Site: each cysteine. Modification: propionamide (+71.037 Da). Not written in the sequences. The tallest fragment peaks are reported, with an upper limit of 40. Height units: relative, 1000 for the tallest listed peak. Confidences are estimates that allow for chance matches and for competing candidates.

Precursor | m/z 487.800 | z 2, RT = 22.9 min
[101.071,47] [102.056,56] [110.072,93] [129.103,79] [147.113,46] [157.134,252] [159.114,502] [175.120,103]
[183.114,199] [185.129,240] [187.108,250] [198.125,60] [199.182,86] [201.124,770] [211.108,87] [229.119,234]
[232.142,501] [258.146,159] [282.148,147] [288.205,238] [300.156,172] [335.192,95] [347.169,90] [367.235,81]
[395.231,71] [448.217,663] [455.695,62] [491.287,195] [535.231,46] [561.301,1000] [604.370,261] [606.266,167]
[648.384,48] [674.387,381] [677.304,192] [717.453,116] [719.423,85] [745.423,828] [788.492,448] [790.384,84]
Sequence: SVALIGVSTK
Estimated confidence: 0.99
Alternatives: -
Elemental formula: C43H79N11O14
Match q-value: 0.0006
Neutral mass: 973.585 Da
Interpreted peaks: 129.103 is y1-H2O; 147.113 is y1; 159.114 is a2; 187.108 is b2; 258.146 is b3; 335.192 is y3; 491.287 is y5; 604.370 is y6; 717.453 is y7; 788.492 is y8

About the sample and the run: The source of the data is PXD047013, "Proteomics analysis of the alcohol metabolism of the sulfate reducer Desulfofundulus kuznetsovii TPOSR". Sample from Desulfofundulus sp. TPOSR. Sample conditions: strain: TPOSR (DSM 110707); genome: GCF_011393055.1; material: cells; treatment: lactate (20 mM) as electron donor; time: mid-exponential phase. The digest was prepared with trypsin. Acquired on Orbitrap Exploris 480 with HCD.